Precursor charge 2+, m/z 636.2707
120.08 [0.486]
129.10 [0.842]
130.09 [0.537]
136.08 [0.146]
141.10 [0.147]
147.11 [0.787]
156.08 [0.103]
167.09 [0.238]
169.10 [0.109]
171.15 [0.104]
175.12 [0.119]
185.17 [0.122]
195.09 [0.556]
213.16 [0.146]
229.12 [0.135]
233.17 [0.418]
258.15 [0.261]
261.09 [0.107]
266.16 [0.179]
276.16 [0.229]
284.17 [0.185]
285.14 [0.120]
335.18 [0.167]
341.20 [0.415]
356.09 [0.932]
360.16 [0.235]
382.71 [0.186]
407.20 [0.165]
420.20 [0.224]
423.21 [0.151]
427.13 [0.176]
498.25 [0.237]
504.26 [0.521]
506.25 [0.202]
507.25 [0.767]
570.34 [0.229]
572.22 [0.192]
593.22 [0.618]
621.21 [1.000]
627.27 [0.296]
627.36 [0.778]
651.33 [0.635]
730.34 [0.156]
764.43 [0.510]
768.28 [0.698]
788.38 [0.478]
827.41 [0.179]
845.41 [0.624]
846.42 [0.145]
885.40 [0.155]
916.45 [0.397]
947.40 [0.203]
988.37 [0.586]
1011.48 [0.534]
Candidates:
1. C(pyrocam)DPAGHFYGHK (confidence 75%)
Ions assigned: 120.08: imm. F | 129.10: y1-H2O | 130.09: y1-NH3 | 136.08: imm. Y | 141.10: int(PA-CO) | 147.11: y1 | 167.09: int(GH-CO) | 169.10: int(PA) | 195.09: int(GH) | 266.16: y2-H2O | 284.17: y2 | 285.14: int(HF) | 341.20: y3 | 356.09: b3 | 423.21: y7++ | 427.13: b4 | 504.26: y4 | 507.25: y9++ | 593.22: a6 | 621.21: b6 | 627.27: prec-H2O++ | 651.33: y5 | 768.28: b7 | 788.38: y6 | 845.41: y7 | 916.45: y8 | 988.37: b9

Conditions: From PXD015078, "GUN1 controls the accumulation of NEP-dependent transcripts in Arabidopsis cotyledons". The sample derives from Arabidopsis thaliana. The proteins underwent trypsin digestion. What were the spectra measured on? Q Exactive.